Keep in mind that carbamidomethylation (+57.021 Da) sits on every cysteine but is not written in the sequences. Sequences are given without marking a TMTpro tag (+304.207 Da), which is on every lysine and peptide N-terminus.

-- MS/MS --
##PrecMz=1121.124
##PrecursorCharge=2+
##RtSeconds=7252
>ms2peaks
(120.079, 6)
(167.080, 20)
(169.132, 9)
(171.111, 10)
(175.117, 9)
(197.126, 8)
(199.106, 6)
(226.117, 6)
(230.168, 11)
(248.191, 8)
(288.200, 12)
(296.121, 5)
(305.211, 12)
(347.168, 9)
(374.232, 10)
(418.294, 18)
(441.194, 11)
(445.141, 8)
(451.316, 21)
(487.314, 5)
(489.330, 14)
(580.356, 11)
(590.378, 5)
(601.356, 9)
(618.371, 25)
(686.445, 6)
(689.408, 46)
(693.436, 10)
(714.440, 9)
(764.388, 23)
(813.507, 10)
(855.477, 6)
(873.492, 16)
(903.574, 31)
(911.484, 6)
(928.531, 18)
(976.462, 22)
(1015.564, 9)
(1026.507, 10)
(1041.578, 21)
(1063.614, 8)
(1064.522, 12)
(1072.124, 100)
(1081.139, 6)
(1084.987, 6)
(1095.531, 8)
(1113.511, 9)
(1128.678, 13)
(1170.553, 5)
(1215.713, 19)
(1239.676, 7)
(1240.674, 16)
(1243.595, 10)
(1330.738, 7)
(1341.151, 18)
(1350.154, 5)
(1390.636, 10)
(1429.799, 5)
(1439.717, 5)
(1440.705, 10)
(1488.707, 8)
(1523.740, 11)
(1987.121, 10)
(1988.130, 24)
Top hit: S[+79.9663]LNLVDSPQPLLEK
Chance of being right: 0.99
Other possibilities: nothing close
Modified residues: phosphorylation on S1; Formula: C85[13C]14H168N19[15N]4O32P; Bond coverage: 8 of 13; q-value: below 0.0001; Taxon: Homo sapiens
Peak labels:
| m/z | ion |
|---|---|
| 1072.124 | p-98^2 |
| 903.574 | y5 |
| 451.316 | y1 |
| 1215.713 | y8 |
| 928.531 | b6-98 |
| 1240.674 | b9-98 |
| 1128.678 | y7 |
| 305.211 | whole tag |
| 580.356 | y2 |
| 813.507 | b5-98 |
| 693.436 | y3 |
| 1026.507 | b6 |
| 714.440 | b4-98 |
| 601.356 | b3-98 |
| 1015.564 | b7-98 |
| 1095.531 | b7-18 |
| 1330.738 | y9 |
| 911.484 | b5 |
| 487.314 | b2-98 |
| 1429.799 | y10 |

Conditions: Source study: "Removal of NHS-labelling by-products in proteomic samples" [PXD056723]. Species in the dataset: Homo sapiens and Bos taurus. Experimental condition: strain: Expi293; material: cell line tryptic peptides; treatment: pooled quench conditions; extract: phosphopeptide enriched (Zr IMAC); pooled channels: Tris, hydroxylamine, methylamine quench. The peptides result from digestion with trypsin. Data were collected with HCD fragmentation on Orbitrap Ascend.